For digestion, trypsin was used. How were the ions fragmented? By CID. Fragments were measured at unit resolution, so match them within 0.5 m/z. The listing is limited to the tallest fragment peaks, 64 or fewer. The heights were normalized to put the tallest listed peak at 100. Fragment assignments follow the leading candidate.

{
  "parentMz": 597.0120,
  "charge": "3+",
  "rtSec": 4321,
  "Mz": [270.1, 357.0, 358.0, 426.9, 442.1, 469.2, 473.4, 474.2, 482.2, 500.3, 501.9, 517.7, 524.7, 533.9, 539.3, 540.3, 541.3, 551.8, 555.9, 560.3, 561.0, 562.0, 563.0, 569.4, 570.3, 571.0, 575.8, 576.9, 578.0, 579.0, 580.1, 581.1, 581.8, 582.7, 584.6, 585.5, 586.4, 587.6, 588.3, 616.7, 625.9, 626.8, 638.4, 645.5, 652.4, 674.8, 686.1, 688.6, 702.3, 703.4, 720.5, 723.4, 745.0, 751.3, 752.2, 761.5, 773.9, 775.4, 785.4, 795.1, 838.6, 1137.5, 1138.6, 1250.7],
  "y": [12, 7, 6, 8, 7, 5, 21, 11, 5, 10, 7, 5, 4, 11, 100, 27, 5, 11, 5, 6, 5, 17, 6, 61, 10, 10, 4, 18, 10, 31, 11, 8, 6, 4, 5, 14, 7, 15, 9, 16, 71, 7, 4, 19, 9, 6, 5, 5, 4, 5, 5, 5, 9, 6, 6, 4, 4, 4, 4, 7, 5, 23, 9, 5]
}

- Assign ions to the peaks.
  539.3	y5
270.1	y5++
652.4	y6 +L
426.9	y8++ +EA
645.5	y12++
773.9	y15++ +TGV
500.3	b5
838.6	b8 +QPL
533.9	b10++ +VE
1137.5	b11 +A
569.4	b11++
1250.7	b12 +L
625.9	b12++
482.2	b5-H2O
540.3	y5 iso1
1138.6	b11 iso1

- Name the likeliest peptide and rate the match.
  ELTGVQPLVEALPPVAR
How sure: near certain, 99%

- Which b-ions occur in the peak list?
  b5, b8, b10, b11 and b12.